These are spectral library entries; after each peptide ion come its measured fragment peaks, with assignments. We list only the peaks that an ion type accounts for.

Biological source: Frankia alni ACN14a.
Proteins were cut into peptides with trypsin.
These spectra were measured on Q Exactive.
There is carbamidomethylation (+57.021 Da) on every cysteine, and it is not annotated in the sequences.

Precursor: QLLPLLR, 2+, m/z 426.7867
70.066 23 imm(P)
84.045 6 imm(Q-NH3)
86.097 91 imm(L/I)
101.071 6 a_1
112.087 1 imm(R-NH3)
158.092 3 y_1-NH3
175.119 24 y_1
183.149 7 int. LP-CO
199.181 12 int. LL-CO
211.144 6 int. LP
214.155 24 a_2
224.139 33 b_2-H2O
225.123 4 b_2-NH3
227.175 6 int. LL
242.150 10 b_2
249.674 41 y_4²⁺
271.176 4 y_2-NH3
288.203 7 y_2
324.226 2 int. LLP
337.224 10 b_3-H2O
338.207 2 b_3-NH3
355.233 5 b_3
401.287 10 y_3
417.782 28 parent-H2O²⁺
481.312 5 y_4-NH3
498.340 100 y_4
547.359 2 b_5-H2O
611.424 34 y_5
724.503 2 y_6
How sure: 0.99

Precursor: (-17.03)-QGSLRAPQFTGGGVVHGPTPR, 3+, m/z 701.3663
175.119 38 y_1
226.119 8 int. PQ
272.171 9 y_2
332.679 51 y_6²⁺
382.214 18 y_7²⁺
470.272 25 y_4
488.768 13 y_10²⁺
525.276 19 b_5
526.272 10 b_10-H2O²⁺
527.294 100 y_5
567.804 13 y_12²⁺
596.315 39 b_6
632.328 8 y_13-H2O²⁺
664.352 77 y_6
693.372 10 b_7
695.369 9 parent-H2O³⁺
695.699 17 parent-H2O³⁺ 13C
763.422 41 y_7
821.426 65 b_8
919.507 10 y_9
940.496 13 a_9
968.500 29 b_9
976.536 12 y_10
1033.553 47 y_11
1069.537 10 b_10
1134.601 23 y_12
1240.608 36 b_13
1311.677 13 a_14
1339.672 25 b_14
1438.744 32 b_15
How sure: 0.99

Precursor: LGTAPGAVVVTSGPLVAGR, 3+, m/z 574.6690
143.118 29 a_2
171.113 37 b_2
175.119 72 y_1
226.119 22 int. APG
254.150 34 b_3-H2O
272.160 21 b_3
303.178 41 y_3
306.695 34 y_6²⁺
325.187 64 b_4-H2O
402.247 39 y_4
424.255 40 int. PGAVV
515.334 23 y_5
523.325 17 int. PGAVVV
612.383 96 y_6
649.367 44 b_8-H2O
667.379 31 b_8
669.405 77 y_7
748.435 44 b_9-H2O
756.438 97 y_8
766.445 20 b_9
857.484 100 y_9
956.554 48 y_10
How sure: 0.99